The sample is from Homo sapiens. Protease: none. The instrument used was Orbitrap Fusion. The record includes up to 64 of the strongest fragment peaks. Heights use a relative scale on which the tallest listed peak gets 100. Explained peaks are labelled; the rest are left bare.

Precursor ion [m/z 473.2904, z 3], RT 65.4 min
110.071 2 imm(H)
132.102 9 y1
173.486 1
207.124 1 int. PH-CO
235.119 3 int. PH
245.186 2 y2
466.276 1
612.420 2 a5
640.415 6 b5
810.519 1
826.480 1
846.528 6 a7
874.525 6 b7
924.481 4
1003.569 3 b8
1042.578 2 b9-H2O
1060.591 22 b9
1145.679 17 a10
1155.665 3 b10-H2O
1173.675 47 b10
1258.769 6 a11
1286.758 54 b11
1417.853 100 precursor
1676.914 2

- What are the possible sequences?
  1) RLKLEPHEGLLL (prob. 0.99)

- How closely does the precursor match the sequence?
  Error in ppm: +2.9 (calculated m/z 473.2890).

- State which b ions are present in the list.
  b5, b7, b8, b9, b10 and b11.

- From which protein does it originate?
  Amino acid transporter heavy chain SLC3A2 (SLC3A2, P08195), residues 613 to 624.

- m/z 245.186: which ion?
  Ion: y2. m/z: 245.186. Corresponds to the last 2 residues (LL), charge 1+.